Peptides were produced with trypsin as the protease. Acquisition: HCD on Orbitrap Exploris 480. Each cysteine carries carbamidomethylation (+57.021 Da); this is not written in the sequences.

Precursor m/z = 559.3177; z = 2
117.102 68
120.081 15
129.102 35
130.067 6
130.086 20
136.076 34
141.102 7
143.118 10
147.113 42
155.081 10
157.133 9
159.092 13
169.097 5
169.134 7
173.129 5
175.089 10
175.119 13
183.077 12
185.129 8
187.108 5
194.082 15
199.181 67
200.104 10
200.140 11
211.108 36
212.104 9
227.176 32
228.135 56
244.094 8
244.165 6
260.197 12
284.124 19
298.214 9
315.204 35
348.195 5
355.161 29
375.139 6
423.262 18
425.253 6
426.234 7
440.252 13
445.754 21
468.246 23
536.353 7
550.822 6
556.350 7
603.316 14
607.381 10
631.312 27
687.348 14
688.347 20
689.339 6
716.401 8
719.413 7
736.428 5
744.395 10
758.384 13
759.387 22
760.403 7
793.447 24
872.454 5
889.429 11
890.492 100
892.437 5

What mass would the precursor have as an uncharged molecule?
1116.621 Da, obtained as 2 × (m/z − 1.00728).

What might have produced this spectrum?
VQPGEALYLK [99%]

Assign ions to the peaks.
y8 890.49
b2 228.14
y1 147.11
b2-NH3 211.11
y1-H2O 129.10
Y immonium 136.08
internal PGEA 355.16
internal PGEALY 631.31
y7 793.45
internal PGEAL 468.25
y8(2+) 445.75
y1-NH3 130.09
internal PGE 284.12
y3 423.26
y2 260.20
a2 200.14
y5 607.38
internal ALY 348.20
y6 736.43